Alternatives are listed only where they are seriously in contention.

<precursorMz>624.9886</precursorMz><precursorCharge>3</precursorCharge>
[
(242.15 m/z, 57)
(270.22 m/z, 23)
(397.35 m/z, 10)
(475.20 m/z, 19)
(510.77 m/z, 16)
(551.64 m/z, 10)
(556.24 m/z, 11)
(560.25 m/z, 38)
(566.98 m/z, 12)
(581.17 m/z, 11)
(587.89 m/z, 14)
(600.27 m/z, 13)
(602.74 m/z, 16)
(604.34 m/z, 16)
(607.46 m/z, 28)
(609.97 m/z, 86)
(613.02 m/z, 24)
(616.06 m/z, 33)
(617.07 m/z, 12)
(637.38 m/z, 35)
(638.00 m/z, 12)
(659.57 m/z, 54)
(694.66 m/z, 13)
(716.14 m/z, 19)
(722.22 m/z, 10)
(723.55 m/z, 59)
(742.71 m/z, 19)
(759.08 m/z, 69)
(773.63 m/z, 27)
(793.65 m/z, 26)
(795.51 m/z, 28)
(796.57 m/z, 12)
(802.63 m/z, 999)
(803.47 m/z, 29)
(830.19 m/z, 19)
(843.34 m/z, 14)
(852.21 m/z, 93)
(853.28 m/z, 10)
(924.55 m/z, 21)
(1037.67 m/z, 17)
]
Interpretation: (+57.02)-IVSAGDVHLEPMAVYSK (fairly high)
Elemental formula: C83H133N21O26S
Monoisotopic mass: 1871.9451 Da
Precursor error: -0.6 ppm
Share of listed intensity explained: 70%
Bonds covered: 7 of 16
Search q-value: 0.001
From protein: Lipoprotein (NWMN_0782, A0A0H3K6X5)
Position in protein: 102-118
Species: Staphylococcus aureus
Order not shown by the fragments: G5-D6, V7-L9, P11-K17
Matched peaks:
795.51: y7
924.55: y8
637.38: y11++
723.55: y13++
759.08: y14++
802.63: y15++
852.21: y16++
270.22: b2
793.65: y15-H2O++
242.15: a2
796.57: y7 M+1

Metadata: The sample analysed here came from Staphylococcus aureus subsp. aureus str. Newman. Enzyme: trypsin. MS/MS fragmentation: CID. Low-resolution MS/MS; allow 0.5 m/z on fragment masses.